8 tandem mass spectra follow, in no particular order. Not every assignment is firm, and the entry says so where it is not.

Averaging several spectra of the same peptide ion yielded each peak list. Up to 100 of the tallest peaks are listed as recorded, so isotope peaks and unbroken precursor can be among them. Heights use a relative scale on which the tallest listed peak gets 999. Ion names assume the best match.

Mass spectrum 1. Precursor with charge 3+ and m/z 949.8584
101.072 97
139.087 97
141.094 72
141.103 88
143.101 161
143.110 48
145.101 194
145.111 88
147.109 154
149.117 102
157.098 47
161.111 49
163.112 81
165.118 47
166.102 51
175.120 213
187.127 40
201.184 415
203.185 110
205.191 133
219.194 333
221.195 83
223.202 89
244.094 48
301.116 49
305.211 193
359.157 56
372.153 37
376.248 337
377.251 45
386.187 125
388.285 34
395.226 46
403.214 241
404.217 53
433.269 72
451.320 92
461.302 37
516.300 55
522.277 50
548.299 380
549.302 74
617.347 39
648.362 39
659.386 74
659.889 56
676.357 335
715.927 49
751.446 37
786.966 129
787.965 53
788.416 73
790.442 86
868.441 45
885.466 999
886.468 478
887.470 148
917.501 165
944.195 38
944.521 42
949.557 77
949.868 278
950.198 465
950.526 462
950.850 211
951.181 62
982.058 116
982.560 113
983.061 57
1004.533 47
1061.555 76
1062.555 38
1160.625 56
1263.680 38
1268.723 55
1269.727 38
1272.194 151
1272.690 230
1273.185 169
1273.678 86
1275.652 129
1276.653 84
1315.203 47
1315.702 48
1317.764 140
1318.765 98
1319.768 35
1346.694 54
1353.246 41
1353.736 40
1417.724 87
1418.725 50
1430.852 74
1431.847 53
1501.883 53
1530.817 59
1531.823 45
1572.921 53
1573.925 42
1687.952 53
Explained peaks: 175.120 [y1 +R]; 403.214 [y3 +PM]; 516.300 [y4 +L]; 617.347 [y5 +T]; 788.416 [y7 +GN]; 885.466 [y8 +P]; 1317.764 [y9 +K[+304.2054]]; 659.386 [y9^2+]; 1430.852 [y10 +I]; 715.927 [y10^2+]; 1501.883 [y11 +A]; 751.446 [y11^2+]; 1572.921 [y12 +A]; 786.966 [y12^2+]; 1687.952 [y13 +D]; 376.248 [b1 +[+304.2054]-A]; 433.269 [b2 +G]; 548.299 [b3 +D]; 676.357 [b4 +Q]; 917.501 [b6 +IQ]; 1004.533 [b7 +S]; 1061.555 [b8 +G]; 1160.625 [b9 +V]; 1275.652 [b10 +D]; 1346.694 [b11 +A]; 1417.724 [b12 +A]; 1530.817 [b13 +I]; 982.058 [b14^2+ +K[+304.2054]]; 386.187 [y3-NH3]; 868.441 [y8-NH3]; 648.362 [a4]; 944.195 [p-NH3^3+]; 949.868 [p^3+]; 157.098 [int GV]; 244.094 [int DQ]; 301.116 [int GDQ]; 359.157 [int SGVD]; 101.072 [Imm-Q]; 305.211 [cleaved tag]; 377.251 [b1 13C]; 404.217 [y3 13C]; 549.302 [b3 13C]; 659.889 [y9^2+ 13C]; 886.468 [y8 13C]; 887.470 [y8 13C2]; 944.521 [p-NH3^3+ 13C]; 950.198 [p^3+ 13C]; 950.526 [p^3+ 13C2]; 950.850 [p^3+ 13C3]; 982.560 [b14^2+ 13C]; 983.061 [b14^2+ 13C2]; 1062.555 [b8 13C]; 1276.653 [b10 13C]; 1318.765 [y9 13C]; 1319.768 [y9 13C2]; 1418.725 [b12 13C]; 1431.847 [y10 13C]; 1531.823 [b13 13C]; 1573.925 [y12 13C]
Potential peptides: {"[+304.2054]-AGDQIQSGVDAAIK[+304.2054]PGNTLPMR": "firm"}
Molecular formula: C108[13C]14H207N35[15N]2O38S
Intensity explained: 67%
Cleavages seen: 18 of 21
Source protein: Large ribosomal subunit protein uL2 (rplB, P60422)
Species: Escherichia coli
Stretches of unproven order: I5-Q6, G16-N17, P20-M21

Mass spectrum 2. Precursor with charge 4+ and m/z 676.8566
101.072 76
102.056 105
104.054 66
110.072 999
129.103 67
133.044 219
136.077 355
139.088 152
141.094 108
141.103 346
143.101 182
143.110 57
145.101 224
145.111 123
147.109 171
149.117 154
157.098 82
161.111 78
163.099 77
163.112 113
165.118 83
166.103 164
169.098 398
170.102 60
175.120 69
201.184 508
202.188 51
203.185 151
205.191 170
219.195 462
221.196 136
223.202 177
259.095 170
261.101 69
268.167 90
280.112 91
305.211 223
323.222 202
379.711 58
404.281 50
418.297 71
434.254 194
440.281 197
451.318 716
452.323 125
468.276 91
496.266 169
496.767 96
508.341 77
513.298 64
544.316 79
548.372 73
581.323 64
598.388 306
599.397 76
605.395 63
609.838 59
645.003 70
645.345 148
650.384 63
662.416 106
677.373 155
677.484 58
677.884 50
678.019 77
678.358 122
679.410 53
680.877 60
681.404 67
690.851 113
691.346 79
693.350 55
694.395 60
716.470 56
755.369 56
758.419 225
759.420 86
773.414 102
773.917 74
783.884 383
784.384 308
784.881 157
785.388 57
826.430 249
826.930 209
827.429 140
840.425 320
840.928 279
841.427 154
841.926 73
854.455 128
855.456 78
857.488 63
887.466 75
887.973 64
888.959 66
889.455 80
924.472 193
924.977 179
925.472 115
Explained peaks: 451.318 [y1 +K[+304.2054]]; 598.388 [y2 +F]; 758.419 [y3 +C[+57.0215]]; 379.711 [y3^2+]; 857.488 [y4 +V]; 513.298 [y6^2+ +PA]; 434.254 [b1 +[+304.2054]-E]; 581.323 [b2 +F]; 694.395 [b3 +I]; 854.455 [b4 +C[+57.0215]]; 690.851 [b9^2+]; 755.369 [b10^2+ +E]; 783.884 [b11^2+ +G]; 840.425 [b12^2+ +I]; 888.959 [b13^2+ +P]; 924.472 [b14^2+ +A]; 268.167 [int GIP]; 102.056 [Imm-E]; 133.044 [Imm-C(cam)]; 305.211 [cleaved tag]; 452.323 [y1 13C]; 599.397 [y2 13C]; 691.346 [b9^2+ 13C]; 759.420 [y3 13C]; 784.384 [b11^2+ 13C]; 784.881 [b11^2+ 13C2]; 785.388 [b11^2+ 13C3]; 840.928 [b12^2+ 13C]; 841.427 [b12^2+ 13C2]; 841.926 [b12^2+ 13C3]; 855.456 [b4 13C]; 889.455 [b13^2+ 13C]; 924.977 [b14^2+ 13C]; 925.472 [b14^2+ 13C2]
Potential peptides: {"[+304.2054]-EFIC[+57.0215]TGRPDEGIPAVC[+57.0215]FK[+304.2054]": "firm"}
Molecular formula: C106[13C]14H190N30[15N]2O34S2
Intensity explained: 37%
Cleavages seen: 13 of 17
Stretches of unproven order: T5-D9

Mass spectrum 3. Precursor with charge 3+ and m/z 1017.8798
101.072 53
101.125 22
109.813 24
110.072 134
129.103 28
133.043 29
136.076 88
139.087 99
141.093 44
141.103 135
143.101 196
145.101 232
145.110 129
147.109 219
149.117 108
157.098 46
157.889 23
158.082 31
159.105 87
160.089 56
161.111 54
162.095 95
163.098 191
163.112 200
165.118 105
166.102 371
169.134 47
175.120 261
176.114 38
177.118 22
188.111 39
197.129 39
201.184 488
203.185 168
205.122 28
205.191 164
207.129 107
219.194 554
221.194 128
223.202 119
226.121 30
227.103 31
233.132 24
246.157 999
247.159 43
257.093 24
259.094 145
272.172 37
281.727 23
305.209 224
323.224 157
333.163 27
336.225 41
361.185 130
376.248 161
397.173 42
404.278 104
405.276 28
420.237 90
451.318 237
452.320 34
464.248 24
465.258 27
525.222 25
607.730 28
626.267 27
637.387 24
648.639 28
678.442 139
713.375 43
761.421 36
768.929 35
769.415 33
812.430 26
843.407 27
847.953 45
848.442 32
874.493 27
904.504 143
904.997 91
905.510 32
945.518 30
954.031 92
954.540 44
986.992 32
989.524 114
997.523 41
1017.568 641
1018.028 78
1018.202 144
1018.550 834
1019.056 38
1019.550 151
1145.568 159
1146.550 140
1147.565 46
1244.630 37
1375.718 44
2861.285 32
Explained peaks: 175.120 [y1 +R]; 246.157 [y2 +A]; 361.185 [y3 +N[+0.9840]]; 1145.568 [y9]; 1244.630 [y10 +V]; 376.248 [b1 +[+304.2054]-A]; 761.421 [b4 +EQQ]; 874.493 [b5 +L]; 989.524 [b6 +D]; 768.929 [b8^2+ +K[+304.2054]D]; 812.430 [b9^2+ +S]; 847.953 [b10^2+ +A]; 904.504 [b11^2+ +I]; 954.031 [b12^2+ +V]; 945.518 [b12-NH3^2+]; 101.072 [Imm-Q]; 136.076 [Imm-Y]; 305.209 [cleaved tag]; 247.159 [y2 13C]; 848.442 [b10^2+ 13C]; 904.997 [b11^2+ 13C]; 905.510 [b11^2+ 13C2]; 954.540 [b12^2+ 13C]
Potential peptides: {"[+304.2054]-AEQQLDK[+304.2054]DSAIVPVYYYVN[+0.9840]AR": "firm"}
Molecular formula: C124[13C]14H215N33[15N]2O42
Intensity explained: 26%
Cleavages seen: 12 of 20
Source protein: Periplasmic oligopeptide-binding protein OppA (oppA, P23843)
Species: Escherichia coli
Stretches of unproven order: E2-Q4, K7-D8, P13-V18

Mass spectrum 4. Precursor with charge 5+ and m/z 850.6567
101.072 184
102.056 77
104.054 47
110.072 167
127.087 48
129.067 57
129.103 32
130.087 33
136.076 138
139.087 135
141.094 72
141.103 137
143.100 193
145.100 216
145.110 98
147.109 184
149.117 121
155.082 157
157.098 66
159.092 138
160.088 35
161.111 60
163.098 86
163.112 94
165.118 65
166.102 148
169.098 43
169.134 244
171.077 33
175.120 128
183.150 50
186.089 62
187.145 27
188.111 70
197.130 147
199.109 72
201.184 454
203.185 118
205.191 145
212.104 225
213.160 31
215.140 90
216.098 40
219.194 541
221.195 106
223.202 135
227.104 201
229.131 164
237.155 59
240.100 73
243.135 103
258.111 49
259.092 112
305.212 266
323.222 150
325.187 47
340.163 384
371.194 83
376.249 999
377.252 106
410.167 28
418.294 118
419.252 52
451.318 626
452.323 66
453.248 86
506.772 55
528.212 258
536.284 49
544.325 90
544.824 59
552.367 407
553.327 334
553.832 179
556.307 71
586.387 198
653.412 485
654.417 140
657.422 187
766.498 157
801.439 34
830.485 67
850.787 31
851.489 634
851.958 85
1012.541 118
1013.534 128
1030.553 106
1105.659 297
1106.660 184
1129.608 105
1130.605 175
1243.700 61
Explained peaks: 451.318 [y1 +K[+304.2054]]; 552.367 [y2 +T]; 653.412 [y3 +T]; 766.498 [y4 +L]; 1105.659 [y8]; 553.327 [y8^2+]; 376.249 [b1 +[+304.2054]-A]; 586.387 [b3 +PL]; 657.422 [b4 +A]; 1030.553 [b8]; 1129.608 [b9 +V]; 544.325 [y8-H2O^2+]; 1012.541 [b8-H2O]; 1013.534 [b8-NH3]; 212.104 [int PGG]; 340.163 [int PGGQ]; 371.194 [int LEQ]; 453.248 [int PGGQL]; 528.212 [int PEWD]; 101.072 [Imm-Q]; 102.056 [Imm-E]; 159.092 [Imm-W]; 305.212 [cleaved tag]; 377.252 [b1 13C]; 452.323 [y1 13C]; 544.824 [y8-H2O^2+ 13C]; 553.832 [y8^2+ 13C]; 654.417 [y3 13C]; 1106.660 [y8 13C]
Potential peptides: {"[+304.2054]-APLANN[+0.9840]GSVLEQSTPN[+0.9840]K[+304.2054]WPEWDVPGGQLTTK[+304.2054]": "fair", "[+304.2054]-APLAN[+0.9840]N[+0.9840]GSVLEQSTPNK[+304.2054]WPEWDVPGGQLTTK[+304.2054]": "speculative", "[+304.2054]-APLAN[+0.9840]NGSVLEQSTPN[+0.9840]K[+304.2054]WPEWDVPGGQLTTK[+304.2054]": "speculative"}
Source protein: Glucose-1-phosphatase (agp, P19926)
Species: Escherichia coli

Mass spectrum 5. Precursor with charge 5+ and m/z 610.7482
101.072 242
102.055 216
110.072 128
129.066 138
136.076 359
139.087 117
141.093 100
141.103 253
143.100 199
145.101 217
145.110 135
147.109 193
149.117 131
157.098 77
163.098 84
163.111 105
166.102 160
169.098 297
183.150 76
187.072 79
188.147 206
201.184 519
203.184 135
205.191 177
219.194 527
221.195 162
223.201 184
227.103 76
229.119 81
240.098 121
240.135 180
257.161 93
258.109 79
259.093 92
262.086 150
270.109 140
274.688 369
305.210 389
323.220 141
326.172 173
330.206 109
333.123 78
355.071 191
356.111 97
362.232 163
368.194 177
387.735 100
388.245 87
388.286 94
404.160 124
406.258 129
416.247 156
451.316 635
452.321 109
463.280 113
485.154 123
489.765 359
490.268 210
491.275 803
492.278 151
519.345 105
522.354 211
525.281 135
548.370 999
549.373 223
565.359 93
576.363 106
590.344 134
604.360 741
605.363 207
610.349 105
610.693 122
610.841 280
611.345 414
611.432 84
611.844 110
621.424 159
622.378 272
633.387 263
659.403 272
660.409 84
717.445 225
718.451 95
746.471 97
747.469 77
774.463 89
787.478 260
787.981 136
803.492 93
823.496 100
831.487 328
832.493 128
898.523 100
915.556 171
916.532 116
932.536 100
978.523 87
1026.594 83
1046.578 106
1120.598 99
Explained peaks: 451.316 [y1 +K[+304.2054]]; 548.370 [y2 +P]; 274.688 [y2^2+]; 915.556 [y6]; 787.478 [y9^2+ +PEK[+304.2054]]; 362.232 [b1 +[+304.2054]-G]; 491.275 [b2 +E]; 604.360 [b3 +I]; 717.445 [b4 +L]; 774.463 [b5 +G]; 831.487 [b6 +G]; 978.523 [b7 +M[+15.9949]]; 1120.598 [b9 +AA]; 659.403 [y3-NH3]; 330.206 [y3-NH3^2+]; 898.523 [y6-NH3]; 463.280 [a2]; 576.363 [a3]; 746.471 [a5]; 803.492 [a6]; 240.135 [int PAA]; 262.086 [int GGM[+15.9949]]; 333.123 [int GGM[+15.9949]A]; 368.194 [int PAAQ]; 101.072 [Imm-Q]; 102.055 [Imm-E]; 305.210 [cleaved tag]; 452.321 [y1 13C]; 492.278 [b2 13C]; 549.373 [y2 13C]; 605.363 [b3 13C]; 660.409 [y3-NH3 13C]; 718.451 [b4 13C]; 747.469 [a5 13C]; 787.981 [y9^2+ 13C]; 832.493 [b6 13C]
Potential peptides: {"[+304.2054]-GEILGGM[+15.9949]AAVEQPEK[+304.2054]PAAQPK[+304.2054]": "firm"}
Molecular formula: C113[13C]21H225N34[15N]3O40S
Intensity explained: 45%
Cleavages seen: 12 of 20
Source protein: Small ribosomal subunit protein uS3 (rpsC, P0A7V3)
Species: Escherichia coli
Stretches of unproven order: V10-Q12, P13-K15, P16-Q19

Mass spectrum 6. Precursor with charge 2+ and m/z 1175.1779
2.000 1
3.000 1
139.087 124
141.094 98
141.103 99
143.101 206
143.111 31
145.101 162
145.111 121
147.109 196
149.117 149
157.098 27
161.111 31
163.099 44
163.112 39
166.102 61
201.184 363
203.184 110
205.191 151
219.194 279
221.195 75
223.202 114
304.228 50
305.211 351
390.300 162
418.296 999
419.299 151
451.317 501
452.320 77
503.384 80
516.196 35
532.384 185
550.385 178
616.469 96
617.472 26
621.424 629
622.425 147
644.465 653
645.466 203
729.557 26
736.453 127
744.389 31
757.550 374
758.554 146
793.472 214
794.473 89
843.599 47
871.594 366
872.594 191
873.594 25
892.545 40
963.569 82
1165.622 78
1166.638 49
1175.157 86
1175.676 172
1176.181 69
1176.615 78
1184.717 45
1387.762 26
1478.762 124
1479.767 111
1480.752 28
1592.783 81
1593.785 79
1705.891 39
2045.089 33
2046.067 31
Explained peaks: 451.317 [y1 +K[+304.2054]]; 550.385 [y2 +V]; 621.424 [y3 +A]; 736.453 [y4 +N[+0.9840]]; 793.472 [y5 +G]; 892.545 [y6 +V]; 963.569 [y7 +A]; 1478.762 [y12]; 1705.891 [y14 +IN]; 418.296 [b1 +[+304.2054]-I]; 644.465 [b3 +LL]; 757.550 [b4 +I]; 871.594 [b5 +N]; 1184.717 [b8 +PTD]; 532.384 [y2-H2O]; 390.300 [a1]; 503.384 [a2]; 616.469 [a3]; 729.557 [a4]; 843.599 [a5]; 157.098 [int VG]; 516.196 [int PTDSD]; 305.211 [cleaved tag]; 419.299 [b1 13C]; 452.320 [y1 13C]; 617.472 [a3 13C]; 622.425 [y3 13C]; 645.466 [b3 13C]; 758.554 [b4 13C]; 794.473 [y5 13C]; 872.594 [b5 13C]; 873.594 [b5 13C2]; 1479.767 [y12 13C]; 1480.752 [y12 13C2]
Potential peptides: {"[+304.2054]-ILLINPTDSDAVGN[+0.9840]AVK[+304.2054]": "firm"}
Molecular formula: C90[13C]14H177N25[15N]2O33
Intensity explained: 66%
Cleavages seen: 12 of 16
Source protein: Ribose import binding protein RbsB (rbsB, P02925)
Species: Escherichia coli
Stretches of unproven order: P6-D8, S9-D10

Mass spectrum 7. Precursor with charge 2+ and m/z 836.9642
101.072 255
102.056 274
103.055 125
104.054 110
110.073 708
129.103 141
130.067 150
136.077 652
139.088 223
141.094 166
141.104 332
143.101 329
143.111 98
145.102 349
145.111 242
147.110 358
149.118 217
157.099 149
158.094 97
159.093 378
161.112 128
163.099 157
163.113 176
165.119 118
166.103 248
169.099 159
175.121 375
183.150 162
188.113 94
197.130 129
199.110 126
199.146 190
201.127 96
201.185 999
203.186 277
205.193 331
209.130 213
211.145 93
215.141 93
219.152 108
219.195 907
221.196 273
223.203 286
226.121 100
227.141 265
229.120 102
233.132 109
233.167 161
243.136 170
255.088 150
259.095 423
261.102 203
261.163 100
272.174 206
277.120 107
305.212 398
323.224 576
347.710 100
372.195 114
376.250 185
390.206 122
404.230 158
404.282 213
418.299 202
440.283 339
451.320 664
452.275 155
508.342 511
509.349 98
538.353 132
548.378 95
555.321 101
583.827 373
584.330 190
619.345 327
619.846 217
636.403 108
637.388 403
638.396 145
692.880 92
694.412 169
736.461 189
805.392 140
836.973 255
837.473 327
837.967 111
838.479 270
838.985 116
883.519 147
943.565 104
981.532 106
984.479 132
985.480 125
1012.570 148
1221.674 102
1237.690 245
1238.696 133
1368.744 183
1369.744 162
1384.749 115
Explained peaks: 175.121 [y1 +R]; 404.230 [y4 +TAG]; 943.565 [y9]; 1221.674 [y11 +YD]; 452.275 [b1 +[+304.2054]-F]; 158.094 [y1-NH3]; 836.973 [p^2+]; 136.077 [Imm-Y]; 305.212 [cleaved tag]; 837.473 [p^2+ 13C]; 837.967 [p^2+ 13C2]
Potential peptides: {"[+304.2054]-FYDVLLVDTAGR": "good"}
Molecular formula: C70[13C]7H121N18[15N]O22
Intensity explained: 12%
Cleavages seen: 4 of 11
Source protein: Signal recognition particle protein (ffh, P0AGD7)
Species: Escherichia coli
Stretches of unproven order: Y2-D3, V4-D8, T9-G11

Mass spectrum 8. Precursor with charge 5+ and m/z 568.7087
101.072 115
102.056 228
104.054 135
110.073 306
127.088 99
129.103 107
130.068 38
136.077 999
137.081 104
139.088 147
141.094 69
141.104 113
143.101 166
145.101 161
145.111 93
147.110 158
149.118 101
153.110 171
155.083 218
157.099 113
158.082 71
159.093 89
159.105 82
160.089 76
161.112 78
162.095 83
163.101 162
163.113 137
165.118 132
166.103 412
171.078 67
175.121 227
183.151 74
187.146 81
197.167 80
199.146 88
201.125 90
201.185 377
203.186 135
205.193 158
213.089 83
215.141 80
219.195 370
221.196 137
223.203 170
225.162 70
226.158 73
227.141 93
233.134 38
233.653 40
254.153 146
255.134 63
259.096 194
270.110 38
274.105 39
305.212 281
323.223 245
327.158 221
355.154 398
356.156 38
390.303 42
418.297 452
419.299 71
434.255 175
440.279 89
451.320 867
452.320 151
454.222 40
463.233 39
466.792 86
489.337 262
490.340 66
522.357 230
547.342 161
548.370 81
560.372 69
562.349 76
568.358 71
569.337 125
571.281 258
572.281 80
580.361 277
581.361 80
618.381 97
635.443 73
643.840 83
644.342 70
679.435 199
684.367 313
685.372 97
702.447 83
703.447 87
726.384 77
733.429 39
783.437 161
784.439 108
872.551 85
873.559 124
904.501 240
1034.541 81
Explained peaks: 451.320 [y1 +K[+304.2054]]; 226.158 [y1^2+]; 580.361 [y2 +E]; 679.435 [y3 +V]; 466.792 [y6^2+ +PGV]; 418.297 [b1 +[+304.2054]-I]; 489.337 [b2 +A]; 560.372 [b3 +A]; 1034.541 [b8]; 562.349 [y2-H2O]; 390.303 [a1]; 102.056 [Imm-E]; 305.212 [cleaved tag]; 419.299 [b1 13C]; 452.320 [y1 13C]; 490.340 [b2 13C]; 581.361 [y2 13C]
Potential peptides: {"[+304.2054]-IAAGDTSNLGDTSTLADPGVVEK[+304.2054]": "good"}
Molecular formula: C107[13C]14H203N31[15N]2O44
Intensity explained: 22%
Cleavages seen: 8 of 22
Source protein: Acetyl-coenzyme A synthetase (acs, P27550)
Species: Escherichia coli
Stretches of unproven order: G4-N8, L9-D17, P18-V20

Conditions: The material is from Escherichia coli. The method of fragmentation was HCD.